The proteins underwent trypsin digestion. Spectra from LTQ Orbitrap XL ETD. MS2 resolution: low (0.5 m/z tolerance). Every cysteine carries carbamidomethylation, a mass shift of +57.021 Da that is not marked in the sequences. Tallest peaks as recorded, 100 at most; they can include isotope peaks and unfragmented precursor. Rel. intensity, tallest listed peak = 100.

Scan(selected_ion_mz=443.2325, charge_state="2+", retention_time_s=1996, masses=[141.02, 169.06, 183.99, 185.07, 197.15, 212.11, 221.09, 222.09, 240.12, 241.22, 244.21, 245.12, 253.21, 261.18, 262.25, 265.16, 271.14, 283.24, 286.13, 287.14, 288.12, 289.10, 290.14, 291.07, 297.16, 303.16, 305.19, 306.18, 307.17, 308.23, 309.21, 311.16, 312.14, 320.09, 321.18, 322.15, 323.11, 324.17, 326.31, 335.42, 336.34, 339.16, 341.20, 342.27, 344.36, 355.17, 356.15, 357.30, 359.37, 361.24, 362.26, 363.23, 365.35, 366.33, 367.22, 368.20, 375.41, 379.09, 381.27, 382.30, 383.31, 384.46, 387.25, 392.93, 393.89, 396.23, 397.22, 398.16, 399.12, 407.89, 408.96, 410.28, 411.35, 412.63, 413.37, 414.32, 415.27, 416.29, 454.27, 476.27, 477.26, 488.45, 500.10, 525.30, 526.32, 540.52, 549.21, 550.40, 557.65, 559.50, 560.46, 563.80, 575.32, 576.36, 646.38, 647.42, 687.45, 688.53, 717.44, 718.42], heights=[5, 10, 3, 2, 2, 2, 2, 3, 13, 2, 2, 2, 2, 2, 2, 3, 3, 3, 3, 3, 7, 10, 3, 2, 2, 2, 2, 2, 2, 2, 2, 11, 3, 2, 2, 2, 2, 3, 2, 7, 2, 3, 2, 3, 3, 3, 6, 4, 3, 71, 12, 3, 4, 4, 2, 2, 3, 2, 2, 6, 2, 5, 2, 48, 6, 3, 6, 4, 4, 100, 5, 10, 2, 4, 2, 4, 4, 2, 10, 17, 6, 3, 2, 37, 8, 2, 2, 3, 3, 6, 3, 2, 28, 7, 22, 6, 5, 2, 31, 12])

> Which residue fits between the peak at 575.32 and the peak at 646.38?
The gap is 71.06, which matches alanine (A), residue mass 71.04.

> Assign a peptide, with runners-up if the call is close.
#1 APAAVDWR | confident

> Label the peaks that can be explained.
y2: 361.24
y3: 476.27
y4: 575.32
y5: 646.38
y6: 717.44
y7²⁺: 407.89
b2: 169.06
b3: 240.12
b4: 311.16
b5: 410.28
b6: 525.30
y2 M+1: 362.26
b5 M+1: 411.35
y3 M+1: 477.26
b6 M+1: 526.32
y4 M+1: 576.36
y5 M+1: 647.42
y6 M+1: 718.42